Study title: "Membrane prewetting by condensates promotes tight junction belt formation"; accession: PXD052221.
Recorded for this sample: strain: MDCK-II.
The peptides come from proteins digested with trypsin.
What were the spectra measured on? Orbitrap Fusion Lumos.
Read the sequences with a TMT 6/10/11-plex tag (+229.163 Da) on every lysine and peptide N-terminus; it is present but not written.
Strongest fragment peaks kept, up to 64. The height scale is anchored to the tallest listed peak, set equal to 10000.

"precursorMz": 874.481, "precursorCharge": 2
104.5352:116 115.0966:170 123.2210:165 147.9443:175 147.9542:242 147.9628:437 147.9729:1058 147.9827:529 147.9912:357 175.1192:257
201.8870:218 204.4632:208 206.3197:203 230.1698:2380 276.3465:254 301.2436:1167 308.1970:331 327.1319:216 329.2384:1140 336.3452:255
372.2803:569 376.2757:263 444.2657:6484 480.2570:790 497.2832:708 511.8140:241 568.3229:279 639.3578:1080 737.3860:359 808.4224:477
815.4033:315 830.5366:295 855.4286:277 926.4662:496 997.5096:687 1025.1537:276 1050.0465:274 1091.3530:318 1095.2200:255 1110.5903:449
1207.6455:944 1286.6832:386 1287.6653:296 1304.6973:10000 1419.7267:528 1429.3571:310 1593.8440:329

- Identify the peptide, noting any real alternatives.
    VDPPLAASEAAPGPAR: high, 99%

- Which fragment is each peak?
  175.1192 -> y1; 230.1698 -> tag ion; 301.2436 -> a1; 308.1970 -> int(PPL); 329.2384 -> b1; 444.2657 -> b2; 480.2570 -> y5-17; 497.2832 -> y5; 568.3229 -> y6; 639.3578 -> y7; 855.4286 -> y9; 926.4662 -> y10; 997.5096 -> y11; 1110.5903 -> y12; 1207.6455 -> y13; 1286.6832 -> y14-18; 1287.6653 -> y14-17; 1304.6973 -> y14; 1419.7267 -> y15

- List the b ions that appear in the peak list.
  b1 and b2.

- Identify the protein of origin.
  Probable ATP-dependent RNA helicase DDX20 (DDX20, A0A8I3N5S5), residues 35 to 50 (not unique: other genes encoding it, 5).